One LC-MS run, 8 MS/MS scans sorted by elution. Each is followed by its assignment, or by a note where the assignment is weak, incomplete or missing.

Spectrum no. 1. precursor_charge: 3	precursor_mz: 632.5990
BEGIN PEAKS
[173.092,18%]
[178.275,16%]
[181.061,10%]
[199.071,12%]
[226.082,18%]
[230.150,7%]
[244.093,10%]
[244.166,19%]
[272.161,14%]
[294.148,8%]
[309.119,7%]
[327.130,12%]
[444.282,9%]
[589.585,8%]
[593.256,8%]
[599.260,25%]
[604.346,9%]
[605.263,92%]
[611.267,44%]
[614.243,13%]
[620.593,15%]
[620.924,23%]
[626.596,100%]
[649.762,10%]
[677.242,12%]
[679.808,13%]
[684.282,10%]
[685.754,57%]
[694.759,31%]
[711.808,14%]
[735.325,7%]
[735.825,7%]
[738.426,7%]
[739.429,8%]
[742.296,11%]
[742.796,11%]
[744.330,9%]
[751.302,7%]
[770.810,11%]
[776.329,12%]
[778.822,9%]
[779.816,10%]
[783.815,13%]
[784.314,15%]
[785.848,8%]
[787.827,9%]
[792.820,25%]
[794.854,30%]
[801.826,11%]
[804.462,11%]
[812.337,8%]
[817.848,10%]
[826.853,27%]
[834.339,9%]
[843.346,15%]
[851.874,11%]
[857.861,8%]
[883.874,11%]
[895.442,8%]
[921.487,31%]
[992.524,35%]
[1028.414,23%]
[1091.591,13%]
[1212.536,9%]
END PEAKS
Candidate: ENTELNC[Carbamidomethyl]FQVDLTM[Oxidation]K, carrying a calcium ion in place of two protons (+37.947 Da) at an undetermined site 40%
Assignments:
BEGIN PEAKS
[173.092,18%] [unassigned]
[178.275,16%] [unassigned]
[181.061,10%] [unassigned]
[199.071,12%] [unassigned]
[226.082,18%] [b2-H2O]
[230.150,7%] [y2-CH4SO]
[244.093,10%] [b2]
[244.166,19%] [unassigned]
[272.161,14%] [unassigned]
[294.148,8%] [y2]
[309.119,7%] [unassigned]
[327.130,12%] [b3-H2O]
[444.282,9%] [y4-CH4SO]
[589.585,8%] [y14+++]
[593.256,8%] [unassigned]
[599.260,25%] [unassigned]
[604.346,9%] [unassigned]
[605.263,92%] [unassigned]
[611.267,44%] [precursor-CH4SO+++]
[614.243,13%] [unassigned]
[620.593,15%] [unassigned]
[620.924,23%] [unassigned]
[626.596,100%] [precursor-H2O+++]
[649.762,10%] [unassigned]
[677.242,12%] [unassigned]
[679.808,13%] [unassigned]
[684.282,10%] [unassigned]
[685.754,57%] [unassigned]
[694.759,31%] [unassigned]
[711.808,14%] [unassigned]
[735.325,7%] [unassigned]
[735.825,7%] [unassigned]
[738.426,7%] [unassigned]
[739.429,8%] [unassigned]
[742.296,11%] [unassigned]
[742.796,11%] [unassigned]
[744.330,9%] [y12-CH4SO++]
[751.302,7%] [unassigned]
[770.810,11%] [unassigned]
[776.329,12%] [y12++]
[778.822,9%] [unassigned]
[779.816,10%] [unassigned]
[783.815,13%] [unassigned]
[784.314,15%] [unassigned]
[785.848,8%] [unassigned]
[787.827,9%] [unassigned]
[792.820,25%] [unassigned]
[794.854,30%] [y13-CH4SO++]
[801.826,11%] [unassigned]
[804.462,11%] [unassigned]
[812.337,8%] [unassigned]
[817.848,10%] [y13-H2O++]
[826.853,27%] [y13++]
[834.339,9%] [unassigned]
[843.346,15%] [unassigned]
[851.874,11%] [y14-CH4SO++]
[857.861,8%] [unassigned]
[883.874,11%] [y14++]
[895.442,8%] [unassigned]
[921.487,31%] [unassigned]
[992.524,35%] [unassigned]
[1028.414,23%] [unassigned]
[1091.591,13%] [unassigned]
[1212.536,9%] [unassigned]
END PEAKS

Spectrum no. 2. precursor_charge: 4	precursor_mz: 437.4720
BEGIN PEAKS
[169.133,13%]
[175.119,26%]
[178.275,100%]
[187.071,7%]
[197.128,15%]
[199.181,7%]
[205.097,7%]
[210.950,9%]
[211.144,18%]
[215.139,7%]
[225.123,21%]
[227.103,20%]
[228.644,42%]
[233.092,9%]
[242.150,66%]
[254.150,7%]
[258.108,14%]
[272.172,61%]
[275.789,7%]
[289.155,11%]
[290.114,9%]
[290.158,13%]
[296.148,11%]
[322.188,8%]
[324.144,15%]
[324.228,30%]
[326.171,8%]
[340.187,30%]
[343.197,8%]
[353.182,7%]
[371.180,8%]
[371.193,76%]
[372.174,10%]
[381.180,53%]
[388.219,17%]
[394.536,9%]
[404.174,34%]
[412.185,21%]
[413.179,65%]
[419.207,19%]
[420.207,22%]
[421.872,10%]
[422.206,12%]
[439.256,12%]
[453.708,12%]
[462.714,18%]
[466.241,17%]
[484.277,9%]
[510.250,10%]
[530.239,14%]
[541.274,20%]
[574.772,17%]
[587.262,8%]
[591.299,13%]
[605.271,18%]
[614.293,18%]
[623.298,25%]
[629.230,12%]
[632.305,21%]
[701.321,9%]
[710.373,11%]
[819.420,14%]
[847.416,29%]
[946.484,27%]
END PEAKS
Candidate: LQEIPELVPVGEM[Oxidation]PR plus an aluminium ion in place of three protons (+23.958 Da), site not determined 90%
Assignments:
BEGIN PEAKS
[169.133,13%] [internal VP-CO]
[175.119,26%] [y1]
[178.275,100%] [unassigned]
[187.071,7%] [unassigned]
[197.128,15%] [internal VP]
[199.181,7%] [unassigned]
[205.097,7%] [unassigned]
[210.950,9%] [unassigned]
[211.144,18%] [internal IP]
[215.139,7%] [unassigned]
[225.123,21%] [b2-NH3]
[227.103,20%] [internal PE]
[228.644,42%] [unassigned]
[233.092,9%] [unassigned]
[242.150,66%] [b2]
[254.150,7%] [internal PVG]
[258.108,14%] [internal QE]
[272.172,61%] [y2]
[275.789,7%] [unassigned]
[289.155,11%] [unassigned]
[290.114,9%] [unassigned]
[290.158,13%] [unassigned]
[296.148,11%] [unassigned]
[322.188,8%] [unassigned]
[324.144,15%] [unassigned]
[324.228,30%] [unassigned]
[326.171,8%] [unassigned]
[340.187,30%] [internal EIP]
[343.197,8%] [a3]
[353.182,7%] [b3-H2O]
[371.180,8%] [unassigned]
[371.193,76%] [b3]
[372.174,10%] [unassigned]
[381.180,53%] [y7-CH4SO++]
[388.219,17%] [unassigned]
[394.536,9%] [unassigned]
[404.174,34%] [y7-H2O++]
[412.185,21%] [unassigned]
[413.179,65%] [y7++]
[419.207,19%] [y3]
[420.207,22%] [unassigned]
[421.872,10%] [unassigned]
[422.206,12%] [unassigned]
[439.256,12%] [internal PELV]
[453.708,12%] [y8-H2O++]
[462.714,18%] [y8++]
[466.241,17%] [unassigned]
[484.277,9%] [b4]
[510.250,10%] [y9-H2O++]
[530.239,14%] [unassigned]
[541.274,20%] [unassigned]
[574.772,17%] [y10-H2O++]
[587.262,8%] [unassigned]
[591.299,13%] [unassigned]
[605.271,18%] [unassigned]
[614.293,18%] [unassigned]
[623.298,25%] [y11-H2O++]
[629.230,12%] [y5]
[632.305,21%] [y11++]
[701.321,9%] [unassigned]
[710.373,11%] [b6]
[819.420,14%] [unassigned]
[847.416,29%] [unassigned]
[946.484,27%] [unassigned]
END PEAKS

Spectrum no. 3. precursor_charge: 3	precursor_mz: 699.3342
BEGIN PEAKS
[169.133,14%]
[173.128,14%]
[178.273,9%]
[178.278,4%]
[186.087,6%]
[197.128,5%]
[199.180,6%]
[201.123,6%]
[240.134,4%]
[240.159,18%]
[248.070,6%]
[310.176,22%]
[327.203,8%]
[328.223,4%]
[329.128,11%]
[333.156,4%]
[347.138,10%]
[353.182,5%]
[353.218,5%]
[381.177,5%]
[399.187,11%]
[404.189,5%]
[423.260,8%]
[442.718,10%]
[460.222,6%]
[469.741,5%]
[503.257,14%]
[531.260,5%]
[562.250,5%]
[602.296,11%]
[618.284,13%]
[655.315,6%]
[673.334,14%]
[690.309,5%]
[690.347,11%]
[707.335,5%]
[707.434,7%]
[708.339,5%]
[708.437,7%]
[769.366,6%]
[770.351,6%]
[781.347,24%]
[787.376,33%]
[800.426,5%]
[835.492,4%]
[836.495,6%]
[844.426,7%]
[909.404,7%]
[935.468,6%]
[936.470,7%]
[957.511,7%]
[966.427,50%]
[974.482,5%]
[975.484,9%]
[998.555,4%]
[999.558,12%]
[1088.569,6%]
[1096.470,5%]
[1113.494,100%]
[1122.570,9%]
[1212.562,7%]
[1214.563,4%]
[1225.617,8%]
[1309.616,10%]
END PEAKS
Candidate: C[Carbamidomethyl]SVIAAANPVFGQYDVNRD 99%
Assignments:
BEGIN PEAKS
[169.133,14%] [internal PV-CO]
[173.128,14%] [unassigned]
[178.273,9%] [unassigned]
[178.278,4%] [unassigned]
[186.087,6%] [internal AN]
[197.128,5%] [internal PV]
[199.180,6%] [unassigned]
[201.123,6%] [unassigned]
[240.134,4%] [unassigned]
[240.159,18%] [unassigned]
[248.070,6%] [b2]
[310.176,22%] [unassigned]
[327.203,8%] [internal IAAA]
[328.223,4%] [unassigned]
[329.128,11%] [b3-H2O]
[333.156,4%] [internal FGQ]
[347.138,10%] [b3]
[353.182,5%] [unassigned]
[353.218,5%] [unassigned]
[381.177,5%] [unassigned]
[399.187,11%] [unassigned]
[404.189,5%] [y3]
[423.260,8%] [unassigned]
[442.718,10%] [unassigned]
[460.222,6%] [b4]
[469.741,5%] [unassigned]
[503.257,14%] [y4]
[531.260,5%] [b5]
[562.250,5%] [unassigned]
[602.296,11%] [b6]
[618.284,13%] [y5]
[655.315,6%] [y11++]
[673.334,14%] [b7]
[690.309,5%] [unassigned]
[690.347,11%] [unassigned]
[707.335,5%] [unassigned]
[707.434,7%] [unassigned]
[708.339,5%] [unassigned]
[708.437,7%] [unassigned]
[769.366,6%] [b8-H2O]
[770.351,6%] [b8-NH3]
[781.347,24%] [y6]
[787.376,33%] [b8]
[800.426,5%] [unassigned]
[835.492,4%] [unassigned]
[836.495,6%] [unassigned]
[844.426,7%] [unassigned]
[909.404,7%] [y7]
[935.468,6%] [unassigned]
[936.470,7%] [unassigned]
[957.511,7%] [unassigned]
[966.427,50%] [y8]
[974.482,5%] [unassigned]
[975.484,9%] [unassigned]
[998.555,4%] [unassigned]
[999.558,12%] [unassigned]
[1088.569,6%] [unassigned]
[1096.470,5%] [y9-NH3]
[1113.494,100%] [y9]
[1122.570,9%] [unassigned]
[1212.562,7%] [y10]
[1214.563,4%] [unassigned]
[1225.617,8%] [unassigned]
[1309.616,10%] [y11]
END PEAKS

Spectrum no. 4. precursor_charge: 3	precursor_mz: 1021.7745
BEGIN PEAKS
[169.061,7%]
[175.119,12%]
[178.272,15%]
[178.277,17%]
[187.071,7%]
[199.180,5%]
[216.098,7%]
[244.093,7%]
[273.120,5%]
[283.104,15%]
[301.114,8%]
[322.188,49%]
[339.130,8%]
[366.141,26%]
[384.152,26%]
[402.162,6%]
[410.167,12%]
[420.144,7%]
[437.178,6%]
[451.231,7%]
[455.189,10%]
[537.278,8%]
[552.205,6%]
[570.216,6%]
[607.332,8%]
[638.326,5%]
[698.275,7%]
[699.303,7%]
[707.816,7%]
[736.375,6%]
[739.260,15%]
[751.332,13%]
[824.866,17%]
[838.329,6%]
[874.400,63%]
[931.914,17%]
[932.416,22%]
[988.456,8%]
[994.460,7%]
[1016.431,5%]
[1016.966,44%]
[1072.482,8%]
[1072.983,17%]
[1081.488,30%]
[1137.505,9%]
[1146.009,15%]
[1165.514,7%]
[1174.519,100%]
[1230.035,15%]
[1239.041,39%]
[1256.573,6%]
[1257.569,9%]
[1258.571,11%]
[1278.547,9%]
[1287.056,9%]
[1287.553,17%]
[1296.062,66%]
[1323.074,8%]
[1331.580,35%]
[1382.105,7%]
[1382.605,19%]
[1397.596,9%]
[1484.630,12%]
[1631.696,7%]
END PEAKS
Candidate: EGNTANEGEEGLDVFSW[Trp->Kynurenin]TEEEEREFR 85%
Assignments:
BEGIN PEAKS
[169.061,7%] [b2-H2O]
[175.119,12%] [y1]
[178.272,15%] [unassigned]
[178.277,17%] [unassigned]
[187.071,7%] [b2]
[199.180,5%] [unassigned]
[216.098,7%] [internal NT]
[244.093,7%] [internal NE]
[273.120,5%] [a3]
[283.104,15%] [b3-H2O]
[301.114,8%] [b3]
[322.188,49%] [y2]
[339.130,8%] [unassigned]
[366.141,26%] [unassigned]
[384.152,26%] [b4-H2O]
[402.162,6%] [b4]
[410.167,12%] [unassigned]
[420.144,7%] [unassigned]
[437.178,6%] [unassigned]
[451.231,7%] [y3]
[455.189,10%] [b5-H2O]
[537.278,8%] [unassigned]
[552.205,6%] [unassigned]
[570.216,6%] [b6-NH3]
[607.332,8%] [y4]
[638.326,5%] [unassigned]
[698.275,7%] [b7-H2O]
[699.303,7%] [y10-NH3++]
[707.816,7%] [y10++]
[736.375,6%] [y5]
[739.260,15%] [unassigned]
[751.332,13%] [y11++]
[824.866,17%] [y12++]
[838.329,6%] [unassigned]
[874.400,63%] [y13++]
[931.914,17%] [y14++]
[932.416,22%] [y14++ isotope]
[988.456,8%] [y15++]
[994.460,7%] [y7]
[1016.431,5%] [unassigned]
[1016.966,44%] [y16++]
[1072.482,8%] [y17-H2O++]
[1072.983,17%] [y17-NH3++]
[1081.488,30%] [y17++]
[1137.505,9%] [y18-NH3++]
[1146.009,15%] [y18++]
[1165.514,7%] [y19-H2O++]
[1174.519,100%] [y19++]
[1230.035,15%] [y20-H2O++]
[1239.041,39%] [y20++]
[1256.573,6%] [unassigned]
[1257.569,9%] [unassigned]
[1258.571,11%] [unassigned]
[1278.547,9%] [unassigned]
[1287.056,9%] [y21-H2O++]
[1287.553,17%] [y21-NH3++]
[1296.062,66%] [y21++]
[1323.074,8%] [y22-NH3++]
[1331.580,35%] [y22++]
[1382.105,7%] [y23++]
[1382.605,19%] [y23++ isotope]
[1397.596,9%] [unassigned]
[1484.630,12%] [y11-NH3]
[1631.696,7%] [b16-H2O]
END PEAKS

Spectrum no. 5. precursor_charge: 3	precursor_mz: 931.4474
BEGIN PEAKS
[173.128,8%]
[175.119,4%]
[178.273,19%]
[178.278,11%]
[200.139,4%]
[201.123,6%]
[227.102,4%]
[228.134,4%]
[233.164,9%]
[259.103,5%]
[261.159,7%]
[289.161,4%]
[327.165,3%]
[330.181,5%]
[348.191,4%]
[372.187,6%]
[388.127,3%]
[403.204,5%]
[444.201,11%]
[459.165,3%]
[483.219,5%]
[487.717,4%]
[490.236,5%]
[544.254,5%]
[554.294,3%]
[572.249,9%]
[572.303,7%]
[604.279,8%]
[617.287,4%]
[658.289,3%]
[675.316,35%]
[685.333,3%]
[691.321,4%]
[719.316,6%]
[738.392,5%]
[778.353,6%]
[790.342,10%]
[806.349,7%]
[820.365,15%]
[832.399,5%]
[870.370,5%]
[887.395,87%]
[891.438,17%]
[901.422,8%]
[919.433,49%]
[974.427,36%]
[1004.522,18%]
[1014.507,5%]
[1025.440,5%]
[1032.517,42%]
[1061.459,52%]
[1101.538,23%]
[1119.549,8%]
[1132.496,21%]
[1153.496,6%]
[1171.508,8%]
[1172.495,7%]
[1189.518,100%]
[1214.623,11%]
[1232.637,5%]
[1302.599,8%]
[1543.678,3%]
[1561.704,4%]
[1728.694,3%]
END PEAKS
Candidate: ISFLAC[Trioxidation]HVISIGSNIGASSPDANSNNR 85%
Assignments:
BEGIN PEAKS
[173.128,8%] [a2]
[175.119,4%] [y1]
[178.273,19%] [unassigned]
[178.278,11%] [unassigned]
[200.139,4%] [internal NI-CO]
[201.123,6%] [b2]
[227.102,4%] [unassigned]
[228.134,4%] [internal NI]
[233.164,9%] [internal FL-CO]
[259.103,5%] [internal GSN]
[261.159,7%] [internal FL]
[289.161,4%] [y2]
[327.165,3%] [unassigned]
[330.181,5%] [b3-H2O]
[348.191,4%] [b3]
[372.187,6%] [internal IGSN]
[388.127,3%] [internal C[Trioxidation]HV]
[403.204,5%] [y3]
[444.201,11%] [y8++]
[459.165,3%] [internal AC[Trioxidation]HV]
[483.219,5%] [unassigned]
[487.717,4%] [y9++]
[490.236,5%] [y4]
[544.254,5%] [unassigned]
[554.294,3%] [unassigned]
[572.249,9%] [unassigned]
[572.303,7%] [unassigned]
[604.279,8%] [y5]
[617.287,4%] [unassigned]
[658.289,3%] [y6-NH3]
[675.316,35%] [y6]
[685.333,3%] [unassigned]
[691.321,4%] [unassigned]
[719.316,6%] [unassigned]
[738.392,5%] [unassigned]
[778.353,6%] [unassigned]
[790.342,10%] [y7]
[806.349,7%] [unassigned]
[820.365,15%] [b7]
[832.399,5%] [unassigned]
[870.370,5%] [y8-NH3]
[887.395,87%] [y8]
[891.438,17%] [a8]
[901.422,8%] [b8-H2O]
[919.433,49%] [b8]
[974.427,36%] [y9]
[1004.522,18%] [a9]
[1014.507,5%] [b9-H2O]
[1025.440,5%] [unassigned]
[1032.517,42%] [b9]
[1061.459,52%] [y10]
[1101.538,23%] [b10-H2O]
[1119.549,8%] [b10]
[1132.496,21%] [y11]
[1153.496,6%] [unassigned]
[1171.508,8%] [y12-H2O]
[1172.495,7%] [y12-NH3]
[1189.518,100%] [y12]
[1214.623,11%] [b11-H2O]
[1232.637,5%] [b11]
[1302.599,8%] [y13]
[1543.678,3%] [y16-NH3]
[1561.704,4%] [unassigned]
[1728.694,3%] [unassigned]
END PEAKS

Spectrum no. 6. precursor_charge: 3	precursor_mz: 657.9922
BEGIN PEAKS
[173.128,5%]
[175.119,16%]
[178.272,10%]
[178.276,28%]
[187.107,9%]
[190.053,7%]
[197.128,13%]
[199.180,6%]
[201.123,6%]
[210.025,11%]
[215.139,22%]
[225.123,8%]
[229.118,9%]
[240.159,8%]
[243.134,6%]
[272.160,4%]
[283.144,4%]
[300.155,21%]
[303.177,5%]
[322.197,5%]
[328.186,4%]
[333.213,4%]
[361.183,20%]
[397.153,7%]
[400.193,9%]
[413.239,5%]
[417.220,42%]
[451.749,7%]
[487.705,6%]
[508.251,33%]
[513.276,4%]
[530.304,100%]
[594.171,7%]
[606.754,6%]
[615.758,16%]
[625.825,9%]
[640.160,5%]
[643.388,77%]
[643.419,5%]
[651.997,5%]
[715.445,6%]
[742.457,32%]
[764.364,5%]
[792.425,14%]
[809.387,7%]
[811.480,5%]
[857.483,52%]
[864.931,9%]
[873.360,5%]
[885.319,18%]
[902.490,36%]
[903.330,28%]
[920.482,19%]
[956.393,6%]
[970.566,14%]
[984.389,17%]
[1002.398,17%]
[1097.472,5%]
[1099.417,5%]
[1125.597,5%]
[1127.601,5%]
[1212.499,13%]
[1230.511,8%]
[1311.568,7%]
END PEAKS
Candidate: EIDYKDDVLDVILNQR with an aluminium ion in place of three protons (+23.958 Da) (unlocalised) 90%
Assignments:
BEGIN PEAKS
[173.128,5%] [unassigned]
[175.119,16%] [y1]
[178.272,10%] [unassigned]
[178.276,28%] [unassigned]
[187.107,9%] [unassigned]
[190.053,7%] [unassigned]
[197.128,13%] [unassigned]
[199.180,6%] [unassigned]
[201.123,6%] [internal LD-CO]
[210.025,11%] [unassigned]
[215.139,22%] [a2]
[225.123,8%] [b2-H2O]
[229.118,9%] [internal LD]
[240.159,8%] [unassigned]
[243.134,6%] [b2]
[272.160,4%] [unassigned]
[283.144,4%] [unassigned]
[300.155,21%] [unassigned]
[303.177,5%] [y2]
[322.197,5%] [y5++]
[328.186,4%] [internal DVL]
[333.213,4%] [unassigned]
[361.183,20%] [unassigned]
[397.153,7%] [unassigned]
[400.193,9%] [y3-NH3]
[413.239,5%] [unassigned]
[417.220,42%] [y3]
[451.749,7%] [unassigned]
[487.705,6%] [unassigned]
[508.251,33%] [unassigned]
[513.276,4%] [y4-NH3]
[530.304,100%] [y4]
[594.171,7%] [unassigned]
[606.754,6%] [b10-H2O++]
[615.758,16%] [b10++]
[625.825,9%] [unassigned]
[640.160,5%] [unassigned]
[643.388,77%] [y5]
[643.419,5%] [unassigned]
[651.997,5%] [unassigned]
[715.445,6%] [unassigned]
[742.457,32%] [y6]
[764.364,5%] [unassigned]
[792.425,14%] [unassigned]
[809.387,7%] [unassigned]
[811.480,5%] [unassigned]
[857.483,52%] [y7]
[864.931,9%] [unassigned]
[873.360,5%] [unassigned]
[885.319,18%] [b7-H2O]
[902.490,36%] [unassigned]
[903.330,28%] [b7]
[920.482,19%] [unassigned]
[956.393,6%] [unassigned]
[970.566,14%] [y8]
[984.389,17%] [b8-H2O]
[1002.398,17%] [b8]
[1097.472,5%] [b9-H2O]
[1099.417,5%] [unassigned]
[1125.597,5%] [unassigned]
[1127.601,5%] [unassigned]
[1212.499,13%] [b10-H2O]
[1230.511,8%] [b10]
[1311.568,7%] [b11-H2O]
END PEAKS

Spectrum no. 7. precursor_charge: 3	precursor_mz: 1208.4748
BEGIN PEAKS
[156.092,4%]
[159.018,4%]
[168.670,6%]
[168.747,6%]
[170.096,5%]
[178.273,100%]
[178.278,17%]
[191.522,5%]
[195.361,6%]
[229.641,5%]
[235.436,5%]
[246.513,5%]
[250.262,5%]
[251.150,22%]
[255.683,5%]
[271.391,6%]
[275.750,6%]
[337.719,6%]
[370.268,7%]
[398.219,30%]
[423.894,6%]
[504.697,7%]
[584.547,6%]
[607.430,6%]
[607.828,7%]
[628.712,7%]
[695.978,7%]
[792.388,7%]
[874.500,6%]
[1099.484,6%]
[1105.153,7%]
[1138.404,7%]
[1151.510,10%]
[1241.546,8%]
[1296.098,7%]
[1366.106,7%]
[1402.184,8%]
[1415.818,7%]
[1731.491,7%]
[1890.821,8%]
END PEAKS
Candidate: no reliable match

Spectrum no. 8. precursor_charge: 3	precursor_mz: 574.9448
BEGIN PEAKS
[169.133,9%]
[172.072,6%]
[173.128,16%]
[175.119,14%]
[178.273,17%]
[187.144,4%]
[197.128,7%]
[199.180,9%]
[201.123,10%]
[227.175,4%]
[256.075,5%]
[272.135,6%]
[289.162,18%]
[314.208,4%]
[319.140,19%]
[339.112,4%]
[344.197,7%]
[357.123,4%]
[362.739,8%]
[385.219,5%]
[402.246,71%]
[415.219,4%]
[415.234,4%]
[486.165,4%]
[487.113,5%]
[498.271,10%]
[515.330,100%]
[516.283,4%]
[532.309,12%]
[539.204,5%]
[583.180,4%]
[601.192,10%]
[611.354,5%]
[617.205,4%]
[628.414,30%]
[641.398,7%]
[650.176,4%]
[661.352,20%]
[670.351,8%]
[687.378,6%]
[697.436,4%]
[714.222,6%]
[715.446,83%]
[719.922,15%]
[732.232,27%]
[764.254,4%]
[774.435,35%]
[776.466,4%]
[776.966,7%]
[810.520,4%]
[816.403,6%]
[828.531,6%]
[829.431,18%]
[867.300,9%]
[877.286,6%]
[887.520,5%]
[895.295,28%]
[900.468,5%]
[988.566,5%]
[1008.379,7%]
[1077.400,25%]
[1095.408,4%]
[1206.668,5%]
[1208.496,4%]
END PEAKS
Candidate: M[Oxidation]PC[Carbamidomethyl]T[Dehydrated]EDYLSLILNR 50%; or M[Oxidation]PC[Carbamidomethyl]TED[Dehydrated]YLSLILNR 20%; or M[Oxidation]PC[Carbamidomethyl]TE[Dehydrated]DYLSLILNR 15%
Assignments (top candidate):
BEGIN PEAKS
[169.133,9%] [unassigned]
[172.072,6%] [unassigned]
[173.128,16%] [internal LS-CO]
[175.119,14%] [y1]
[178.273,17%] [unassigned]
[187.144,4%] [unassigned]
[197.128,7%] [unassigned]
[199.180,9%] [internal LI-CO]
[201.123,10%] [internal LS]
[227.175,4%] [internal LI]
[256.075,5%] [unassigned]
[272.135,6%] [y2-NH3]
[289.162,18%] [y2]
[314.208,4%] [internal LSL]
[319.140,19%] [unassigned]
[339.112,4%] [unassigned]
[344.197,7%] [unassigned]
[357.123,4%] [unassigned]
[362.739,8%] [unassigned]
[385.219,5%] [y3-NH3]
[402.246,71%] [y3]
[415.219,4%] [unassigned]
[415.234,4%] [unassigned]
[486.165,4%] [unassigned]
[487.113,5%] [unassigned]
[498.271,10%] [unassigned]
[515.330,100%] [y4]
[516.283,4%] [unassigned]
[532.309,12%] [unassigned]
[539.204,5%] [unassigned]
[583.180,4%] [unassigned]
[601.192,10%] [unassigned]
[611.354,5%] [unassigned]
[617.205,4%] [b5]
[628.414,30%] [y5]
[641.398,7%] [unassigned]
[650.176,4%] [unassigned]
[661.352,20%] [unassigned]
[670.351,8%] [unassigned]
[687.378,6%] [unassigned]
[697.436,4%] [y6-H2O]
[714.222,6%] [b6-H2O]
[715.446,83%] [y6]
[719.922,15%] [unassigned]
[732.232,27%] [b6]
[764.254,4%] [unassigned]
[774.435,35%] [unassigned]
[776.466,4%] [unassigned]
[776.966,7%] [unassigned]
[810.520,4%] [y7-H2O]
[816.403,6%] [unassigned]
[828.531,6%] [y7]
[829.431,18%] [unassigned]
[867.300,9%] [a7]
[877.286,6%] [b7-H2O]
[887.520,5%] [unassigned]
[895.295,28%] [b7]
[900.468,5%] [unassigned]
[988.566,5%] [unassigned]
[1008.379,7%] [b8]
[1077.400,25%] [b9-H2O]
[1095.408,4%] [b9]
[1206.668,5%] [unassigned]
[1208.496,4%] [b10]
END PEAKS

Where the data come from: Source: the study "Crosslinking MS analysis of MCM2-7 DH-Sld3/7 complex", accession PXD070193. Sample from Saccharomyces cerevisiae. Crosslinking mass spectrometry was used to check the 3D organisation of the phosphorylated MCM2-7 double hexamer bound to Sld3-Sld7, especially the flexible Sld3/7 regions, in support of cryo-EM models. A single BS3-crosslinked preparation was digested and fractionated by size exclusion chromatography, and each fraction was analysed by LC-MS/MS, with some fractions injected twice. Experimental condition: run type: fraction series; material: purified MCM2-7 double hexamer-Sld3/Sld7 protein complex; treatment: BS3 crosslinking; dose: 5 mM BS3; extract: tryptic peptides, size exclusion enriched crosslinked peptides; fraction: SEC fraction 10. The protease used was trypsin. Measured on Orbitrap Fusion Lumos.